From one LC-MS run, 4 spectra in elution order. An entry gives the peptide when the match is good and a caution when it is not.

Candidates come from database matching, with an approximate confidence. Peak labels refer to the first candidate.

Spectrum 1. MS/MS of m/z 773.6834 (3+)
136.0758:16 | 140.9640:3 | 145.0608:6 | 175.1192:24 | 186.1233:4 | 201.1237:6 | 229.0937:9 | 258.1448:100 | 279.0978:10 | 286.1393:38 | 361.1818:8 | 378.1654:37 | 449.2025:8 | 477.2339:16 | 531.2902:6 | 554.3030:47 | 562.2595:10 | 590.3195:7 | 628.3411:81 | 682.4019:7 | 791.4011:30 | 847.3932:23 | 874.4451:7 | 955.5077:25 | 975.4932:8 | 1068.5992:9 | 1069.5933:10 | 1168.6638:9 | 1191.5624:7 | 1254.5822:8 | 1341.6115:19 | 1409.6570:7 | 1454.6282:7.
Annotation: no assignments
Proposed sequence: none found

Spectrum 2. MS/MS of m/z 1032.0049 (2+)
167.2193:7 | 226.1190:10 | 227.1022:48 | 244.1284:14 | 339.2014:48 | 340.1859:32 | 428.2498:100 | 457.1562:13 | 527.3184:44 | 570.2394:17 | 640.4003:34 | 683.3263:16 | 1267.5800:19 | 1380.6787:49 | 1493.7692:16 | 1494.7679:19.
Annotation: y10 = 1267.5800 | y11 +L = 1380.6787 | y12 +I = 1493.7692 | b4 = 457.1562 | b5 +I = 570.2394 | b6 +I = 683.3263 | int. PEI = 340.1859 | y12 M+1 = 1494.7679
Proposed sequence: DDPEIILNTTTYYYSVR
Certainty: good

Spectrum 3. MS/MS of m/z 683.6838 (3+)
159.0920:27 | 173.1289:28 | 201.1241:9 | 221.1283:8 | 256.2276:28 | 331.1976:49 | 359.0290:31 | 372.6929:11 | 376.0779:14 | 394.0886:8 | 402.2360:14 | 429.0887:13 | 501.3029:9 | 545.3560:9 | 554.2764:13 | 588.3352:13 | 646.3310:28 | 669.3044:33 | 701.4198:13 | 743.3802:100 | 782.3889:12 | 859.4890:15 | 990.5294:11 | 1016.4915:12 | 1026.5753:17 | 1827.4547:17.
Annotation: y3 +PSK = 331.1976 | y4 +A = 402.2360 | y5 +V = 501.3029 | y6 +S = 588.3352 | y7 +L = 701.4198 | y9 +SA = 859.4890 | y10 +M = 990.5294 | W immonium = 159.0920
Proposed sequence: DSWNSGIISVMSALSVAPSK
Certainty: good

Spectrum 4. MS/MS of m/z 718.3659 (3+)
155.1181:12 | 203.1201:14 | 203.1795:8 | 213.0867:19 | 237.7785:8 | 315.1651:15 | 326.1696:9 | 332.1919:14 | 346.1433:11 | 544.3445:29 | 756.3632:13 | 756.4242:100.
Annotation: y3 +QGK = 332.1919 | y5 +LV = 544.3445 | y7 +PD = 756.4242 | b3 +VMD = 346.1433 | y3-NH3 = 315.1651 | a2 = 203.1201 | int. PD = 213.0867 | int. PDL = 326.1696
Proposed sequence: VMDFVTDLEFTVPDLVQGK
Certainty: tentative

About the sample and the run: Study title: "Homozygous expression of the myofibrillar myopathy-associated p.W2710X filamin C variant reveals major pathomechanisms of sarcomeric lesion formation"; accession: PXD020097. The sample was obtained from Mus musculus. The study examines homozygous knock-in mice carrying the myofibrillar myopathy-associated filamin C p.W2711X truncation to uncover mechanisms of sarcomeric lesion formation. Type I and type II fibers were laser-microdissected from soleus muscle of homozygous and wild-type mice and compared by label-free spectral-counting proteomics. Laser microdissection of type I and II soleus fiber sarcoplasm; formic acid lysis, reduction/alkylation, tryptic digestion; ~200 ng peptides on UltiMate 3000 nano LC coupled to Q Exactive, label-free DDA; Mascot search, spectral counting. Sample conditions: material: soleus muscle fiber sarcoplasm, laser-microdissected; extract: tryptic digest. The proteins underwent trypsin digestion. The instrument in this experiment was Q Exactive.